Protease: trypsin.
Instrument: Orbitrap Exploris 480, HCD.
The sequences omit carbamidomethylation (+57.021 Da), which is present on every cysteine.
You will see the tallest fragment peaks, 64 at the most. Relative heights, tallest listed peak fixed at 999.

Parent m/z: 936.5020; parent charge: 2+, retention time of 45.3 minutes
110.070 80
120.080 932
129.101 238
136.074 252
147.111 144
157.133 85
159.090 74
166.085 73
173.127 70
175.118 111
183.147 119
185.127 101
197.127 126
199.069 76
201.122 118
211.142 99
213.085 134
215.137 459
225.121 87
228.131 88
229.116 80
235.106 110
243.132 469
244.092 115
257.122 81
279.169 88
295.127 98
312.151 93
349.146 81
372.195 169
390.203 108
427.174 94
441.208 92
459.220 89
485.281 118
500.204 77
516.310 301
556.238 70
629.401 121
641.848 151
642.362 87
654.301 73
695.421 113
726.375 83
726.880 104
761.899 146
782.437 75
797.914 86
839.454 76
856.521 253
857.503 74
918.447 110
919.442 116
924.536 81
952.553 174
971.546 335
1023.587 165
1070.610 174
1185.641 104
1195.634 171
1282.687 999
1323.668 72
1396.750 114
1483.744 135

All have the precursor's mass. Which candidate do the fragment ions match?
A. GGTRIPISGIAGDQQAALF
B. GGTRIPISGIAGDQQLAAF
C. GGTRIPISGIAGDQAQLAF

A, which is GGTRIPISGIAGDQQAALF.

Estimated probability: 99%
Peak identities: immonium F (120.080), y1 (166.085), internal-AGD (244.092), y2 (279.169), b4 (372.195), b5 (485.281), b7 (695.421), b15 2+ (726.375), b15 2+ isotope (726.880), b16 2+ (761.899), b8 (782.437), b9 (839.454), b10 (952.553), b11 (1023.587), b13 (1195.634), b14 (1323.668), y15-NH3 (1483.744)